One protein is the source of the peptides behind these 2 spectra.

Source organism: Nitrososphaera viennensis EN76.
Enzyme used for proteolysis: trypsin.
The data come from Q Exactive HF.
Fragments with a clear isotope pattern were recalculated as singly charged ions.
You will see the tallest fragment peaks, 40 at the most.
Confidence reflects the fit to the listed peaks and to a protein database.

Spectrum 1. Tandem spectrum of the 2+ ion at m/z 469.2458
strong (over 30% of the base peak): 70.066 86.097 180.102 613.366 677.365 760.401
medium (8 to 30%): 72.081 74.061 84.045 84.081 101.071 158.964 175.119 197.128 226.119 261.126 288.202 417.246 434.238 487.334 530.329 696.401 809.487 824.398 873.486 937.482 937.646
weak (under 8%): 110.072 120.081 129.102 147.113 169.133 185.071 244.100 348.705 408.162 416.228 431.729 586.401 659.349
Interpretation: LM[+15.9949]M[+15.9949]LEIR
Confidence: 0.99
Other contenders: n/a
Annotated peaks:
mz,ion
175.119,y1
288.202,y2
417.246,y3
530.329,y4
677.365,y5
824.398,y6
261.126,b2
408.162,b3
613.366,y5-CH4SO
659.349,y5-H2O
760.401,y6-CH4SO
197.128,b2-CH4SO
937.482,parent
84.045,E-H2O immonium
86.097,L/I immonium

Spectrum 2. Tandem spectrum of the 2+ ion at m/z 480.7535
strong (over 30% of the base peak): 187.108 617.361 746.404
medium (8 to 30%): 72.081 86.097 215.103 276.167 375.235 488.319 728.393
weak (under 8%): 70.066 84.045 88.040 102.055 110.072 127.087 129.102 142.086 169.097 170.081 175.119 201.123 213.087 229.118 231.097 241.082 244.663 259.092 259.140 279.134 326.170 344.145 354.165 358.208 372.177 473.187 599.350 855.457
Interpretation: DVEELVTR
Confidence: 0.99
Other contenders: n/a
Annotated peaks:
mz,ion
175.119,y1
276.167,y2
375.235,y3
488.319,y4
244.663,y4++
617.361,y5
746.404,y6
215.103,b2
344.145,b3
473.187,b4
259.140,y2-NH3
358.208,y3-NH3
599.350,y5-H2O
728.393,y6-H2O
88.040,a1
187.108,a2
201.123,internal-VT
229.118,internal-VE
231.097,internal-EE-CO
241.082,internal-EE-H2O
259.092,internal-EE
354.165,internal-EEL-H2O
372.177,internal-EEL
72.081,V immonium
84.045,E-H2O immonium
86.097,L/I immonium
102.055,E immonium

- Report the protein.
  Archaeal A1A0-type ATP synthase, subunit C (atpC, A0A060HTY0).

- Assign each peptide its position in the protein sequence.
  DVEELVTR (38-45), LMMLEIR (319-325).

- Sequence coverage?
  The peptides include 15 of the 353 residues of the protein (4%).